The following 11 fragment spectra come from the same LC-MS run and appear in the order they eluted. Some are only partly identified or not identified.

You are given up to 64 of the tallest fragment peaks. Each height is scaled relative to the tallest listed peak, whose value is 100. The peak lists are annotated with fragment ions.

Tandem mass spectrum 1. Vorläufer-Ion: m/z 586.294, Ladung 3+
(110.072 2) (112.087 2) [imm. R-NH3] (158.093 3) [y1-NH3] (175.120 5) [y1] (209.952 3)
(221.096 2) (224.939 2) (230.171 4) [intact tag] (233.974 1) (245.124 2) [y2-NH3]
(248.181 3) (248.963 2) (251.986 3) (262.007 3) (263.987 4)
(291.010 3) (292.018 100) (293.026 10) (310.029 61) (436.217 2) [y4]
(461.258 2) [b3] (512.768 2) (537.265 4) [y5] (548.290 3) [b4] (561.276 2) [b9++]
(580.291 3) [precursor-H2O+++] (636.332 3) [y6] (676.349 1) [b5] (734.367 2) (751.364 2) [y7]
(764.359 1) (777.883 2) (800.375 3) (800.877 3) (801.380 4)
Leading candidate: [TMT6plex]-SSGSQSSRDVTSSSR
ID confidence: 0.90
Alternative assignments: nothing close

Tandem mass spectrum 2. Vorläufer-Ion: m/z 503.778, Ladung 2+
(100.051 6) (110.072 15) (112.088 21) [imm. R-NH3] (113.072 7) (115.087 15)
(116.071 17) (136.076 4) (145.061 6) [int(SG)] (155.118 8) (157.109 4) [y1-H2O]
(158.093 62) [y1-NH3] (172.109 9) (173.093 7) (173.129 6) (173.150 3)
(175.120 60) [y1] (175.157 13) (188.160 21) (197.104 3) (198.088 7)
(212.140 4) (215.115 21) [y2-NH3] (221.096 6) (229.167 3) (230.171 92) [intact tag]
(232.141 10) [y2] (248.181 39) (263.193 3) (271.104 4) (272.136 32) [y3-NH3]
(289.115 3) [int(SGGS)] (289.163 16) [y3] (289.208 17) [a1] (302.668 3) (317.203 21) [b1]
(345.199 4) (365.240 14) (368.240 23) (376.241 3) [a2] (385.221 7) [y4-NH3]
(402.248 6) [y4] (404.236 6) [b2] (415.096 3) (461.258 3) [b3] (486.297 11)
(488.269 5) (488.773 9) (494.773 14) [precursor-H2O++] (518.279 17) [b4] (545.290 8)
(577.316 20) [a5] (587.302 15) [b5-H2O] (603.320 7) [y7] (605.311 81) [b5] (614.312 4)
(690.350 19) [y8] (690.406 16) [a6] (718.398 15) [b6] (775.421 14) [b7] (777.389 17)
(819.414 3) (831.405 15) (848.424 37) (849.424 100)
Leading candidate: [TMT6plex]-SSGGSIGGR
ID confidence: 0.99
Alternative assignments: nothing close

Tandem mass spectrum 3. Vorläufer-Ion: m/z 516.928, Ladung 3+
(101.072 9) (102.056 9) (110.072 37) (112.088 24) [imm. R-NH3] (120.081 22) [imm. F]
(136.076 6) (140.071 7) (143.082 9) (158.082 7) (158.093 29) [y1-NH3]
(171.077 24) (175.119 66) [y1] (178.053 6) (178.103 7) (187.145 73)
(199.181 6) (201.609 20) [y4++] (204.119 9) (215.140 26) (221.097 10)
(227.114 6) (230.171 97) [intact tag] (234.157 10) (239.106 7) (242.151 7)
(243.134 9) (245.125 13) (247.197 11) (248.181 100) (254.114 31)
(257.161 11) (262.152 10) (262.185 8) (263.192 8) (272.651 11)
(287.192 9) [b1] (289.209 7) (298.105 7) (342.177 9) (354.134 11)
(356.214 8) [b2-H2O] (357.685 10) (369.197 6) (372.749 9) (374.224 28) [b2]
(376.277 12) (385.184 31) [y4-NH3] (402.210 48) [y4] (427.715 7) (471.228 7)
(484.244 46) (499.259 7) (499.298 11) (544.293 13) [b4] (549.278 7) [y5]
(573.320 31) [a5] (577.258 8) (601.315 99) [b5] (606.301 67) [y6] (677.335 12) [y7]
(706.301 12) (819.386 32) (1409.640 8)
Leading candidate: [TMT6plex]-GSP[Oxidation]GGP[Oxidation]GTAGFP[Oxidation]GGR
ID confidence: 0.75
Alternative assignments: nothing close

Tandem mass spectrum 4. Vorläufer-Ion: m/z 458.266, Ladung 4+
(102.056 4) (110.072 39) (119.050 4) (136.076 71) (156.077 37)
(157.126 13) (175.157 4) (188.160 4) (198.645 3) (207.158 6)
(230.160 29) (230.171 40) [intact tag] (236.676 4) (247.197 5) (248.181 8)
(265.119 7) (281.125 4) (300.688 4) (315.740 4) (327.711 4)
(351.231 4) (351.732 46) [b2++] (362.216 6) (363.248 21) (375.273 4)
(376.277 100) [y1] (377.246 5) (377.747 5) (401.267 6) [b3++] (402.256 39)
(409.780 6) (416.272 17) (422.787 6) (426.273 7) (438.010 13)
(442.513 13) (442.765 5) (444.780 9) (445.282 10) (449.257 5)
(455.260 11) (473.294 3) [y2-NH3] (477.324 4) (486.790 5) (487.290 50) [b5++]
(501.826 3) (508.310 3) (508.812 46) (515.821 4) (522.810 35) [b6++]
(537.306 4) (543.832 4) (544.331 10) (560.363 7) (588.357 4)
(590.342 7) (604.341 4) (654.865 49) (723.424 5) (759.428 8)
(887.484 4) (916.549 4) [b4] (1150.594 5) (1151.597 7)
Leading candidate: [TMT6plex]-K[TMT6plex]DVDGAFM[Oxidation]NK[TMT6plex] as its M+2 isotope
ID confidence: 0.98
Alternative assignments: nothing close

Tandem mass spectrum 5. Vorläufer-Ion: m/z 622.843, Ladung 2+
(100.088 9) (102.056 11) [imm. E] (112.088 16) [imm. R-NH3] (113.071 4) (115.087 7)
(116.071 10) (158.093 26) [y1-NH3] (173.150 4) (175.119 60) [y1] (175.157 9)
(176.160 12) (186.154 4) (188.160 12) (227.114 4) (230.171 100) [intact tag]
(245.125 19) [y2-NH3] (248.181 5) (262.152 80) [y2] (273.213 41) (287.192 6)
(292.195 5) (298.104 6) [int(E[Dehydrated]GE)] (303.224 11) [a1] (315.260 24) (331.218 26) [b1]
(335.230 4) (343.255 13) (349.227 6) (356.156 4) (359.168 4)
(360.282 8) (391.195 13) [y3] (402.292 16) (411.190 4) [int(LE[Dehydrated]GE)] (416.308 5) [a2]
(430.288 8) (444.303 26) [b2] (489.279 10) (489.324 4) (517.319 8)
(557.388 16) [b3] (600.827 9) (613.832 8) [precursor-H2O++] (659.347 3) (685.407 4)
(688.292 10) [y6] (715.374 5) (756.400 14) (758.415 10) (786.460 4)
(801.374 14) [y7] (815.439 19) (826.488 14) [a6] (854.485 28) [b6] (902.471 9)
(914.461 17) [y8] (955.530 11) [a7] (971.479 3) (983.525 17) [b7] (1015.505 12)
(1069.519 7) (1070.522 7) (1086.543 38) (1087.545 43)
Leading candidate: [TMT6plex]-TLLE[Dehydrated]GEESR
ID confidence: 0.45
Alternative assignments: [TMT6plex]-TLLEGE[Dehydrated]ESR, probability 0.45
Localization is not certain.

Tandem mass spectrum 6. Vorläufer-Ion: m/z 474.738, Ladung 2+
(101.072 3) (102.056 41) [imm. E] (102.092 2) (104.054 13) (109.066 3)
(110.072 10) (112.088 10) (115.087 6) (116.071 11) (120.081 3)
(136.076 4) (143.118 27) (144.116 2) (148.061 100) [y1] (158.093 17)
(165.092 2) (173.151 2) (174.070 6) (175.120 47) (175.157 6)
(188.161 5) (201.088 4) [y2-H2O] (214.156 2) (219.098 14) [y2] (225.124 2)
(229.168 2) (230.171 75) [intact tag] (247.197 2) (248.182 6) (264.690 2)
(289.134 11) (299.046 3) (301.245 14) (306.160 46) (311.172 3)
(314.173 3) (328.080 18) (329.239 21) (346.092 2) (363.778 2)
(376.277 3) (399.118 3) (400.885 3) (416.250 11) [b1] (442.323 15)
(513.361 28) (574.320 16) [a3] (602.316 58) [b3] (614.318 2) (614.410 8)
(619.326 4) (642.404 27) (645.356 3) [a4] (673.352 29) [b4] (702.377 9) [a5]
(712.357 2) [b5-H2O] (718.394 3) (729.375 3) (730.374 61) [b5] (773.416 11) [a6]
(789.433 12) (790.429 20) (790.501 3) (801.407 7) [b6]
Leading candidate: [TMT6plex]-WGEAGAE
ID confidence: 0.95
Alternative assignments: nothing close

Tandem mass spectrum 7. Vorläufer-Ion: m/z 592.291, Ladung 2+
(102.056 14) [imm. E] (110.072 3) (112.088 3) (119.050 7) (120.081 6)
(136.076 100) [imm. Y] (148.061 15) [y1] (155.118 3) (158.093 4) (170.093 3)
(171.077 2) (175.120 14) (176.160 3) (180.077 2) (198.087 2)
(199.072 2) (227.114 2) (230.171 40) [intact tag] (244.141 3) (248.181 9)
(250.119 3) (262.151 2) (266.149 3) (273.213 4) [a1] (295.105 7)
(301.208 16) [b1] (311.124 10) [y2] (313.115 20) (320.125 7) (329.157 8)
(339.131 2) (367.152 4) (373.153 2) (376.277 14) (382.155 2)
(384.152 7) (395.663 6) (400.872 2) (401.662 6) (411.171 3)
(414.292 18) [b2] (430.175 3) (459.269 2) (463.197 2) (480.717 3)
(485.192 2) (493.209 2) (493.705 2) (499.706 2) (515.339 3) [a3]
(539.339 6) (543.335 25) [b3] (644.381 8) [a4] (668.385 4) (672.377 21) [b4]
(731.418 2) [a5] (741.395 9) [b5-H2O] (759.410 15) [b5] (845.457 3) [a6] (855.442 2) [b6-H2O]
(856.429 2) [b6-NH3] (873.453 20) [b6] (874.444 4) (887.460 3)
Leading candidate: [TMT6plex]-ALEESNYE
ID confidence: 0.99
Alternative assignments: nothing close

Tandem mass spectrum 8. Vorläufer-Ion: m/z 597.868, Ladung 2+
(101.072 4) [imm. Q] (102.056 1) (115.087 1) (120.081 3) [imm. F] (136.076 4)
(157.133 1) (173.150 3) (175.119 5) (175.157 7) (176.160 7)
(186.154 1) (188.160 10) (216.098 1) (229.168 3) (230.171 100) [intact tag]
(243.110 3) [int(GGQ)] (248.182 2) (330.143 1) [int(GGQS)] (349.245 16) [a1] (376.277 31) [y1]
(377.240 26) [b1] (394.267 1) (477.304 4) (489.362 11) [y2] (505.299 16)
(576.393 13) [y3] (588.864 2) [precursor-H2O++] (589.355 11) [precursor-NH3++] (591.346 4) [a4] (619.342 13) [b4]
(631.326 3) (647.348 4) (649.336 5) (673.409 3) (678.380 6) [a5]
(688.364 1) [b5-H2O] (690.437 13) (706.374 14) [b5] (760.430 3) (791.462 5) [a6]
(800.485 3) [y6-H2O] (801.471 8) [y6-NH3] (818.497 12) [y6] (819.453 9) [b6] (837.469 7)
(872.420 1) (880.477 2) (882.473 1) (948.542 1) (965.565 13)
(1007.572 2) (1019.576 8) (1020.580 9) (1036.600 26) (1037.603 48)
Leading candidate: [TMT6plex]-FGGQSLK[TMT6plex]
ID confidence: 0.90
Alternative assignments: nothing close

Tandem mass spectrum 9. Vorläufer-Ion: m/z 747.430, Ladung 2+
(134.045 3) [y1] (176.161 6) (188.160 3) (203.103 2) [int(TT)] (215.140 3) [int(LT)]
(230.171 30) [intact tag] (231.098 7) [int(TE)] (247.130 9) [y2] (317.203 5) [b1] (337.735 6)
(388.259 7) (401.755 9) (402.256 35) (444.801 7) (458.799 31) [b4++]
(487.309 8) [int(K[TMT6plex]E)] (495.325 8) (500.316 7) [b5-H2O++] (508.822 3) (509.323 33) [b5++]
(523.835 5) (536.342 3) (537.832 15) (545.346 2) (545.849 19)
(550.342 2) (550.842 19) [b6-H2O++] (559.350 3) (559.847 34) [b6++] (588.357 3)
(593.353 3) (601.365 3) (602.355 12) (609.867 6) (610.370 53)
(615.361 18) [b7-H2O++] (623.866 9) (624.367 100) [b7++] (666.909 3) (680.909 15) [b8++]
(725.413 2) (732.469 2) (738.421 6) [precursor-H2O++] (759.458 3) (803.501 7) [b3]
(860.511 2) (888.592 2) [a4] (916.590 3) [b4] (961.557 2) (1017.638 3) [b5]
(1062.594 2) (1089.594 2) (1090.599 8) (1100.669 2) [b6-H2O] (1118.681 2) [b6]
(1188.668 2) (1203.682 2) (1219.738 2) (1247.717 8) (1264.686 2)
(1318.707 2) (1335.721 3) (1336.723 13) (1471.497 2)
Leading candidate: [TMT6plex]-SK[TMT6plex]ELTTEID
ID confidence: 0.99
Alternative assignments: nothing close

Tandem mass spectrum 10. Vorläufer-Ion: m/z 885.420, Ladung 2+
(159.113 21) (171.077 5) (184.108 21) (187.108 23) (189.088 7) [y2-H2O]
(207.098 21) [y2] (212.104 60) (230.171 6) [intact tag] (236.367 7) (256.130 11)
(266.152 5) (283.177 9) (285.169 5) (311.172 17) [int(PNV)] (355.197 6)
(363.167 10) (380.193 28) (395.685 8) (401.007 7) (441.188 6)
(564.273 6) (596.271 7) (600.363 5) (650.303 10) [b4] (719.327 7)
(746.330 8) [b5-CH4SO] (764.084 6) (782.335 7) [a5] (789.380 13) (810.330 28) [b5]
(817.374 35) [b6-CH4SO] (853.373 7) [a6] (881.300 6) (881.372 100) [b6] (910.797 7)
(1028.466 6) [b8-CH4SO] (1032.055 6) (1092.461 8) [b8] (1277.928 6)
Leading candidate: [TMT6plex]-M[Oxidation]SGEC[Carbamidomethyl]APNVSVSVST
ID confidence: 0.90
Alternative assignments: nothing close

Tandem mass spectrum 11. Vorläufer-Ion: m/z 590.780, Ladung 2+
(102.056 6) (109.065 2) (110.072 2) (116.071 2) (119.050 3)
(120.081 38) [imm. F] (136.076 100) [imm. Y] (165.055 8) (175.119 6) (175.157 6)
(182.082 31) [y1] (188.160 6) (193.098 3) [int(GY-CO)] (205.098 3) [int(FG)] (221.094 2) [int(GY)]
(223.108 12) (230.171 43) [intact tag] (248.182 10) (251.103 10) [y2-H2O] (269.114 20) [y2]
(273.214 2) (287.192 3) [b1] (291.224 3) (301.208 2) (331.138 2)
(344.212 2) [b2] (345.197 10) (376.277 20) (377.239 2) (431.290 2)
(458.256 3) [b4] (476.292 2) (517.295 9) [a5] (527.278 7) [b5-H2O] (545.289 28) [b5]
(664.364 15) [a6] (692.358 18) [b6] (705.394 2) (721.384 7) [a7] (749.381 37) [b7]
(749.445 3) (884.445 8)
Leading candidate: [TMT6plex]-GGGGSFGYSY
ID confidence: 0.99
Alternative assignments: nothing close

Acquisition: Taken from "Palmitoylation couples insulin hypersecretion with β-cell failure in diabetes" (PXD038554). Organism: Mus musculus. Islet lysates blocked with MMTS, palmitoylated proteins captured on thiopropyl-sepharose with hydroxylamine cleavage (acyl-RAC), trypsin digested, TMT10plex labelled, nano-LC-MS/MS on Q Exactive HF. Recorded for this sample: material: pancreatic islets; extract: acyl-RAC palmitoylated protein enrichment. Digestion was done with trypsin. Recorded on Q Exactive HF.